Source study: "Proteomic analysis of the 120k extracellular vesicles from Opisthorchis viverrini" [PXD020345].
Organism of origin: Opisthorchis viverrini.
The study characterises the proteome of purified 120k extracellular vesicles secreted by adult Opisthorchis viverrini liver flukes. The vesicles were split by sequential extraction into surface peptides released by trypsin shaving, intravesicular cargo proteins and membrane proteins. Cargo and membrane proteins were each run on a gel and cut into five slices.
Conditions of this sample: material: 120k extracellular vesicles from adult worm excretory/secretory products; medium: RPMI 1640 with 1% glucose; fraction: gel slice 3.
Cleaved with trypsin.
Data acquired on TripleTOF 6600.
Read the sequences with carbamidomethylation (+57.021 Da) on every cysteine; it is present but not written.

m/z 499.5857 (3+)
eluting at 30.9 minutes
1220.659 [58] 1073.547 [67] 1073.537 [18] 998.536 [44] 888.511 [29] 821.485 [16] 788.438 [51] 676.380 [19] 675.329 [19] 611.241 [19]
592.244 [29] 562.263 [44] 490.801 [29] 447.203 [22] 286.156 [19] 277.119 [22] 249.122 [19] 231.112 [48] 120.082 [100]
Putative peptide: EFFDAVIIDYHK (very likely)
Modified residues: none
Molecular formula: C72H101N15O20
Monoisotopic mass: 1495.7347 Da
Error: +0.4 ppm
Measured neutral mass: 1495.735 Da
Residues the ladder does not order: E1-F2, D4-V6, D9-K12
Peak annotations:
120.082 immonium F
249.122 a2
277.119 b2
562.263 y4
592.244 b5-H2O
788.438 y6
1073.547 y9